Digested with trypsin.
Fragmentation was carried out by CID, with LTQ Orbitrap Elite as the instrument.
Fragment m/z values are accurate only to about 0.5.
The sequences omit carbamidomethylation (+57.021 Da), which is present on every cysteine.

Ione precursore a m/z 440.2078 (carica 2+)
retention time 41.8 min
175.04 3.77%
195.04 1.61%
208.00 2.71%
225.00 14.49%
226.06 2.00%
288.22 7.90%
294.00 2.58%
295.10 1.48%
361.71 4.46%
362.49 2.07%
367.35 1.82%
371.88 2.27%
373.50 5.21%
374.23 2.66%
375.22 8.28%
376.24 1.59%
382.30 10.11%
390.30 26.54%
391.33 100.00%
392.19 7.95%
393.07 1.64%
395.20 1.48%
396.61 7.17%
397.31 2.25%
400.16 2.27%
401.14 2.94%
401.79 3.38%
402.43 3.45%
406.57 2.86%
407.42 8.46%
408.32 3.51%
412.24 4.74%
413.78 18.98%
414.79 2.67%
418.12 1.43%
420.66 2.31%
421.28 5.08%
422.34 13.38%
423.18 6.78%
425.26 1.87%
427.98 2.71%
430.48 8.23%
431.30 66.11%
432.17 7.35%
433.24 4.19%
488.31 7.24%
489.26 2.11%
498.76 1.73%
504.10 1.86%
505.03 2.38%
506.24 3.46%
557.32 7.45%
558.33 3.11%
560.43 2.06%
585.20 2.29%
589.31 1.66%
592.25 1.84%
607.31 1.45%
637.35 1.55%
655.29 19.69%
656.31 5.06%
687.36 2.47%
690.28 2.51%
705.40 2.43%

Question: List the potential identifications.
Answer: {"SHS[+79.9663]LSIR": "99%"}

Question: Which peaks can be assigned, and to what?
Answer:
m/z 175.04: y(1)
m/z 288.22: y(2)
m/z 375.22: y(3)
m/z 488.31: y(4)
m/z 655.29: y(5)
m/z 225.00: b(2)
m/z 592.25: b(5)
m/z 705.40: b(6)
m/z 557.32: y(5)-H3PO4
m/z 607.31: b(6)-H3PO4
m/z 687.36: b(6)-H2O
m/z 391.33: precursor-H3PO4(2+)
m/z 431.30: precursor-H2O(2+)
m/z 376.24: y(3)+i
m/z 489.26: y(4)+i
m/z 558.33: y(5)-H3PO4+i
m/z 656.31: y(5)+i

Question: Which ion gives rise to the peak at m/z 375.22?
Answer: That's y(3) at m/z 375.22, in other words the last 3 residues (SIR), charge 1+.